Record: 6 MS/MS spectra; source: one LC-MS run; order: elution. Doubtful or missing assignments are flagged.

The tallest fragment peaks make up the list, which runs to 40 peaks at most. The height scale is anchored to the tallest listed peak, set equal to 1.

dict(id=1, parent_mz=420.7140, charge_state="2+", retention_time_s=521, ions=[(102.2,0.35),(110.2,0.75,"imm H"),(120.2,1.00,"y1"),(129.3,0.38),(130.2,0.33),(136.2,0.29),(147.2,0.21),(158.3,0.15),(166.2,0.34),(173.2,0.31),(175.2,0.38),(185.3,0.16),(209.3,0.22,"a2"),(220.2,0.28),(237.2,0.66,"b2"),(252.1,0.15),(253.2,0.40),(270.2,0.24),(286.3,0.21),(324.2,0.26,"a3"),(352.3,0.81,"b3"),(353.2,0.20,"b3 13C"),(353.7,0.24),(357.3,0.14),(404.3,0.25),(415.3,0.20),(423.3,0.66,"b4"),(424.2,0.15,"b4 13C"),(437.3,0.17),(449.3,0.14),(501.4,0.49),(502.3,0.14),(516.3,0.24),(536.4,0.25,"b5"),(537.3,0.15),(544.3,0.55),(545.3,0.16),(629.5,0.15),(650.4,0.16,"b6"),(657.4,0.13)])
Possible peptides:
1) VHDALNAT, probability 99%
Monoisotopic mass: 839.4137 Da
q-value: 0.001
Observed mass: 839.413 Da

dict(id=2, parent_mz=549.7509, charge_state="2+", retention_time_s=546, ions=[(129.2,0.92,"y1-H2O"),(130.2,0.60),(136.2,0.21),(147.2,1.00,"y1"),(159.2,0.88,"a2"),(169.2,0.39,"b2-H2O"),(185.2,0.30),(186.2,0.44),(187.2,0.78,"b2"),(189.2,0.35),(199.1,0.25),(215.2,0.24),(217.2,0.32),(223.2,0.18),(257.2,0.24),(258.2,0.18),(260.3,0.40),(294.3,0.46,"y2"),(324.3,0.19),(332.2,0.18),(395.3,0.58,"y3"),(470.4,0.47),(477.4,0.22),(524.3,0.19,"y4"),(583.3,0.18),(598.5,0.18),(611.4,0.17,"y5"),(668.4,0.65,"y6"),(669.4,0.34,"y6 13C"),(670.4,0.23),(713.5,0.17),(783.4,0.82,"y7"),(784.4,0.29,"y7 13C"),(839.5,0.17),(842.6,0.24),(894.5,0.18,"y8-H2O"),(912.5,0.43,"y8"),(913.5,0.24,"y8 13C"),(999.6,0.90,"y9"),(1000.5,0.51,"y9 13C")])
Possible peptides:
1) VSEDGSETFK, probability 99%
Monoisotopic mass: 1097.4877 Da
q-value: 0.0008
Observed mass: 1097.487 Da

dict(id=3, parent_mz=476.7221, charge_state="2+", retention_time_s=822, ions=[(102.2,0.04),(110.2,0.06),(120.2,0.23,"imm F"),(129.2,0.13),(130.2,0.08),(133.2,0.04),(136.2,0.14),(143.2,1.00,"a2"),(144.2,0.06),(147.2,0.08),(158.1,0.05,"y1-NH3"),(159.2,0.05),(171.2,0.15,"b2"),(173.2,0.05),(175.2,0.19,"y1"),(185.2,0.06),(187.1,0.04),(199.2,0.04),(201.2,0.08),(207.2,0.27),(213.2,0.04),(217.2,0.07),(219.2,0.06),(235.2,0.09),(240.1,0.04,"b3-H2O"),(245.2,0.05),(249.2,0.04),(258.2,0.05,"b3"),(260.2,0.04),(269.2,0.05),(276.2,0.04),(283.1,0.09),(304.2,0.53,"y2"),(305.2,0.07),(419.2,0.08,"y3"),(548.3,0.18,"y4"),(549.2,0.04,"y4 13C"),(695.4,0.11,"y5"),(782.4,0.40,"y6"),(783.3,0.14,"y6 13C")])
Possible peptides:
1) GISFEDER, probability 99%
Monoisotopic mass: 951.4298 Da
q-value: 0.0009
Observed mass: 951.430 Da

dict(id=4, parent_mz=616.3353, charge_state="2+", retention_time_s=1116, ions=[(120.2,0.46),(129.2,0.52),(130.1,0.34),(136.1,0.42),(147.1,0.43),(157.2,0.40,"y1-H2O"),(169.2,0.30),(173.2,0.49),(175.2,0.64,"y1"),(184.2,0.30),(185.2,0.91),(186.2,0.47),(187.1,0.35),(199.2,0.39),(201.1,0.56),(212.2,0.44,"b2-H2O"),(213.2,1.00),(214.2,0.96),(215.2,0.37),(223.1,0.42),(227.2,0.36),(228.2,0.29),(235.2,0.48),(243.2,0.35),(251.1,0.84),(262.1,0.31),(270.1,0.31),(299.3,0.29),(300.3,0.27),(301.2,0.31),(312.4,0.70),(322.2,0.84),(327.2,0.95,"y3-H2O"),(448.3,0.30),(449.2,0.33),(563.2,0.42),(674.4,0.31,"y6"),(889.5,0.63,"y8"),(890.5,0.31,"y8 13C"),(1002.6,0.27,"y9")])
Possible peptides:
1) QTISQTVEAVR, probability 80%
Observed mass: 1230.656 Da

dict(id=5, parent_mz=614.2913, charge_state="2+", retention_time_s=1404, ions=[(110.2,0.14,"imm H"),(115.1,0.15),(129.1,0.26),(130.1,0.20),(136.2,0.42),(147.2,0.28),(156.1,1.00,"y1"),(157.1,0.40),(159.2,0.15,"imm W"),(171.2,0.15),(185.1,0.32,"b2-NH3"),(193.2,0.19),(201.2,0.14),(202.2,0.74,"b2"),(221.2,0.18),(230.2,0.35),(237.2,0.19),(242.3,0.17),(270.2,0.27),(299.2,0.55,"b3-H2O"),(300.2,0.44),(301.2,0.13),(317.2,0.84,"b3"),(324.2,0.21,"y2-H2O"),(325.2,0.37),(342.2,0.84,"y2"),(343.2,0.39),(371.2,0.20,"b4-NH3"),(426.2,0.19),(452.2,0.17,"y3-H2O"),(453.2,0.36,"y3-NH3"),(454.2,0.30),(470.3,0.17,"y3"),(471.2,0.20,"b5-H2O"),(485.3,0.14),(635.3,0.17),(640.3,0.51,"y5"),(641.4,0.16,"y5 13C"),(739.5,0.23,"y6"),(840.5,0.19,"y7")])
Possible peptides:
1) SNDATVGLQWH, probability 99%
Monoisotopic mass: 1226.5680 Da
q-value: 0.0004
Observed mass: 1226.568 Da

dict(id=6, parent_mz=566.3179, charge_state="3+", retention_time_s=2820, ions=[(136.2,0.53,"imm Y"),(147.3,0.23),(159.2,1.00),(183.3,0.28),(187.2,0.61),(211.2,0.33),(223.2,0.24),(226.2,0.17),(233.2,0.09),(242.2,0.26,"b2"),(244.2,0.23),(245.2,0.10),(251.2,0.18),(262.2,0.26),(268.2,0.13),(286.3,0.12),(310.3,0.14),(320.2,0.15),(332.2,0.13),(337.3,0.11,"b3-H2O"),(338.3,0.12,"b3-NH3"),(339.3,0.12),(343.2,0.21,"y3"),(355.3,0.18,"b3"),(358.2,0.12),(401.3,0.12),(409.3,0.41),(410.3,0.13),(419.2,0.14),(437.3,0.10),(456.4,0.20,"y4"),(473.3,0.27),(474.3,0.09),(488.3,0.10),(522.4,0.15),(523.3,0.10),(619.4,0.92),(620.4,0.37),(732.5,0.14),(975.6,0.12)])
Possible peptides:
1) IQIPGLYGDNGILPAR, probability 55%
Observed mass: 1695.932 Da

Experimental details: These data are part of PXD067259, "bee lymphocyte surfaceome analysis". Biological source: Apis mellifera. The sample: material: hemocytes; extract: cell-surface tryptic shaving peptides. Enzyme: trypsin. Data were collected with HCD fragmentation on Orbitrap Exploris 240. Fragment m/z values are accurate only to about 0.5.